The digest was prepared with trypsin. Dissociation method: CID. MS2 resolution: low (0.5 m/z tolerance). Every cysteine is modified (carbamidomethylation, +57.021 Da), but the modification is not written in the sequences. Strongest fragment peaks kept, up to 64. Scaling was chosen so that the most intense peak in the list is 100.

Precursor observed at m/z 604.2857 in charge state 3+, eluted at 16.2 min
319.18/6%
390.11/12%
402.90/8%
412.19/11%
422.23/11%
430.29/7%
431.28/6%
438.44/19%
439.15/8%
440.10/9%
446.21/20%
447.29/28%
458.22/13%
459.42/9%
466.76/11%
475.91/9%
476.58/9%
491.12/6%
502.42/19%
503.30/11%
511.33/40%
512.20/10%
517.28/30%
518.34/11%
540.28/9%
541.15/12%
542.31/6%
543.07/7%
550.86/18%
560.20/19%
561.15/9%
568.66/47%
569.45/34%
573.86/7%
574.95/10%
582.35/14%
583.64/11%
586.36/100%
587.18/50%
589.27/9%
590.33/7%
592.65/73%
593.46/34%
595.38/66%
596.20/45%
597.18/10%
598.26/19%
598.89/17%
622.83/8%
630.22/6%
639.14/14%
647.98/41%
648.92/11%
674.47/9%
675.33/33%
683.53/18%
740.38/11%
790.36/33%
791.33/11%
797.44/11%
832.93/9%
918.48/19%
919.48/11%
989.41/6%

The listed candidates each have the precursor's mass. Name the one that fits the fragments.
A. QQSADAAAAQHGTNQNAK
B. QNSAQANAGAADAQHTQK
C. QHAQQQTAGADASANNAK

C fits best. Ion types: b and y; matched: 7 for A, 1 for B and 19 for C.

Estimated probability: 99%
Explained peaks: 446.21: y4, 517.28: y5, 675.33: y7, 790.36: y8, 918.48: y10, 989.41: y11, 475.91: b9^2, 511.33: b10^2, 568.66: b11^2, 647.98: b13^2, 683.53: b14^2, 740.38: b15^2, 797.44: b16^2, 319.18: b3-H2O, 466.76: b9-H2O^2, 502.42: b10-H2O^2, 595.38: b12-H2O^2, 447.29: b8^2 or b4-H2O, 832.93: b17^2 or y17-H2O^2, 518.34: y5 isotope, 791.33: y8 isotope, 919.48: y10 isotope